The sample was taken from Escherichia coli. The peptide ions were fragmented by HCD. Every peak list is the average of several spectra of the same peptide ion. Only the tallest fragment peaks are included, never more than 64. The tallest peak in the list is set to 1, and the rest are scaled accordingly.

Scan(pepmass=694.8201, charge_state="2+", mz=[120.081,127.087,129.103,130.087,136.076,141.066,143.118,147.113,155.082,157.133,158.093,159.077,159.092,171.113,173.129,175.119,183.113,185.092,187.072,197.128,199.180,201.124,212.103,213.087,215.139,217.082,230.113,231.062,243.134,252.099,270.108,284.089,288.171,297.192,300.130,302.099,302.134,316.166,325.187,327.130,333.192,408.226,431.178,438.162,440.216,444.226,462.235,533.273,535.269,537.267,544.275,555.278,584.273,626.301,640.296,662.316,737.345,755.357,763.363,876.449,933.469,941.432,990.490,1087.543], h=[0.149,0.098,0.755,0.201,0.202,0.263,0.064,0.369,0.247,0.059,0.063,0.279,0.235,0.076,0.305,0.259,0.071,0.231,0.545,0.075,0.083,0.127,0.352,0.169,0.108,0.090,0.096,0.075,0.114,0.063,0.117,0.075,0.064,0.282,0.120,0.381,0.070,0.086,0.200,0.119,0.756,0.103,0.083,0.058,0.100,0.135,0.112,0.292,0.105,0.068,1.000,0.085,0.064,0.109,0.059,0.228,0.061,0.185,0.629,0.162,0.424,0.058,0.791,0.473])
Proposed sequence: ADDPGGLTEAEWK
Confidence in the match: high
Chemical formula: C60H89N15O23
Peak identities:
147.113: y1
333.192: y2
462.235: y3
533.273: y4
662.316: y5
763.363: y6
876.449: y7
933.469: y8
990.490: y9
1087.543: y10
544.275: y10++
187.072: b2
302.099: b3
129.103: y1-H2O
130.087: y1-NH3
316.166: y2-NH3
444.226: y3-H2O
535.269: y10-H2O++
284.089: b3-H2O
438.162: b5-H2O
159.077: a2
127.087: int(PG-CO)
143.118: int(GL-CO)
155.082: int(PG)
171.113: int(GL)
185.092: int(DP-CO)
197.128: int(LT-H2O)
212.103: int(PGG)
213.087: int(DP)
215.139: int(LT)
231.062: int(DD)
270.108: int(DPG)
302.134: int(TEA)
325.187: int(PGGL)
327.130: int(DPGG)
431.178: int(TEAE)
555.278: int(PGGLTE)
159.092: imm. W